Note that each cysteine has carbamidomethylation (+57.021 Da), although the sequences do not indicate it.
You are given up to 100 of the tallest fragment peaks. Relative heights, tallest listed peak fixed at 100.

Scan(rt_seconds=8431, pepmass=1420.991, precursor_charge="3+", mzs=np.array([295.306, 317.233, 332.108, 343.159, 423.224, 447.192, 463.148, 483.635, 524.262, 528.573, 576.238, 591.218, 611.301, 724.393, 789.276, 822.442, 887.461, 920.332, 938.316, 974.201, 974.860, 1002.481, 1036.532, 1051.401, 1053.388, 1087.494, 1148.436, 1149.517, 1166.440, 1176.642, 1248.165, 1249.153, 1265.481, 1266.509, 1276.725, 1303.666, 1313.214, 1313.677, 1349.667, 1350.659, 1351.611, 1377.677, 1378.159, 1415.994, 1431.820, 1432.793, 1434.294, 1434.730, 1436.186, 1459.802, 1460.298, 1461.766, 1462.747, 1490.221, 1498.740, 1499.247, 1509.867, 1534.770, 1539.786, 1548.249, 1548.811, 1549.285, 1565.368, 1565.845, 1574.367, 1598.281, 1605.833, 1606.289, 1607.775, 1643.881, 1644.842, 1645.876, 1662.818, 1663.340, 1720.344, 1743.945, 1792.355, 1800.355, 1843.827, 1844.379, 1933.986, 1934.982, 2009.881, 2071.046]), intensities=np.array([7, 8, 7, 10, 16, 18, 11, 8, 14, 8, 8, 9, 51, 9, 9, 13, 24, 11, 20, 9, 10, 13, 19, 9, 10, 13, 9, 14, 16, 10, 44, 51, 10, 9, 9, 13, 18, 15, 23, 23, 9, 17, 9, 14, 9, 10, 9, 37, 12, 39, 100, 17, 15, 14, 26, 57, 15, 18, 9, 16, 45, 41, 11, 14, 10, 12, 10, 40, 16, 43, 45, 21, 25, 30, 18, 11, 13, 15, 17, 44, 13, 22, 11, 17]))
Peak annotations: 423.224: y(3) +FEK; 524.262: y(4) +T; 611.301: y(5) +S; 724.393: y(6) +I; 887.461: y(7) +Y; 1002.481: y(8) +D; 1349.667: y(11) +SLF; 1462.747: y(12) +L; 1662.818: y(14) +EA; 1933.986: y(17) +GTL; 2071.046: y(18) +H; 1248.165: y(22)^2; 1498.740: y(26)^2; 1548.249: y(27)^2 +V; 447.192: b(4); 576.238: b(5) +E; 938.316: b(8) +SCD; 1051.401: b(9) +L; 1166.440: b(10) +D; 1265.481: b(11) +V; 1644.842: y(14)-H2O; 1303.666: y(23)-H2O^2; 1490.221: y(26)-NH3^2; 1539.786: y(27)-NH3^2; 1148.436: b(10)-H2O; 332.108: internal-SDE; 343.159: internal-VEN; 463.148: internal-MSDE; 1350.659: y(11) 13C; 1499.247: y(26)^2 13C; 1934.982: y(17) 13C
Likeliest peptide: LMSDESCDLDVENEEPLTLHGTLEALSLFDYISTFEK
How sure: 99%
Calculated monoisotopic mass: 4259.9654 Da
Bonds covered: 18 of 36
Measured neutral mass: 4259.951 Da
Residues whose order the peaks leave open: L1-D4, S6-D8, E12-E15, P16-L19, G21-L23, E24-A25, S27-F29, F35-K37

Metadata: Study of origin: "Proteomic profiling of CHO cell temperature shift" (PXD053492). Species of origin: Cricetulus griseus. Sample details: strain: CHO-K1 (monoclonal antibody producing); material: cells; medium: SFM-II; treatment: temperature shift to 31 °C. Digestion of the proteins employed trypsin. Fragmentation was carried out by HCD, with Orbitrap Eclipse as the instrument.